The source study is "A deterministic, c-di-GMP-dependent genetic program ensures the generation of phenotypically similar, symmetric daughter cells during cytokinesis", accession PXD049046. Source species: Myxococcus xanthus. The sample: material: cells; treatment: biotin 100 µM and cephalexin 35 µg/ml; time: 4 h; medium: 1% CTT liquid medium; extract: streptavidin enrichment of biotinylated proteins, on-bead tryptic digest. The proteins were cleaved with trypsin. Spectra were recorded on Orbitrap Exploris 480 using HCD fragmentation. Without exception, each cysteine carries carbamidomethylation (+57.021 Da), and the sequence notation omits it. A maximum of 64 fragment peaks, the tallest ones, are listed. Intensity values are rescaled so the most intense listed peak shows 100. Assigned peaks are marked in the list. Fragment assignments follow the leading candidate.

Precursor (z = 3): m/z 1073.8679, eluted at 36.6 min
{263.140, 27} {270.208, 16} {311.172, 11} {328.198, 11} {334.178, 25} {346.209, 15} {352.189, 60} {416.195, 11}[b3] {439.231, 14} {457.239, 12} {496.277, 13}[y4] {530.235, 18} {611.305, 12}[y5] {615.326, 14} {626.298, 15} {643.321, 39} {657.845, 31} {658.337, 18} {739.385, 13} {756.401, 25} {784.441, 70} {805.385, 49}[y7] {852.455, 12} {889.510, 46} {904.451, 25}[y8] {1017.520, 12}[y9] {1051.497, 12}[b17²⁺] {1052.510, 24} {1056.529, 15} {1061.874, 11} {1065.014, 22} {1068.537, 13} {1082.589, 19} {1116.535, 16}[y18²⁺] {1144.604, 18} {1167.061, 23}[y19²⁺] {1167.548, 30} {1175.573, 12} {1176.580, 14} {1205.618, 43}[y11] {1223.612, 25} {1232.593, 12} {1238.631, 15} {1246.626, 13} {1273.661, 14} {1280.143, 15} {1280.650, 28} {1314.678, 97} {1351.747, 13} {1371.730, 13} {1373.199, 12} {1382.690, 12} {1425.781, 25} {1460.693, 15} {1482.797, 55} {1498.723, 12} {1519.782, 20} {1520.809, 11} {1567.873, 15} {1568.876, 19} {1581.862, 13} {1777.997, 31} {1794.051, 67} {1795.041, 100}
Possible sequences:
1. TQWLLTSGTTEANAWK(+226.08)STLVGHDTFTK [0.40]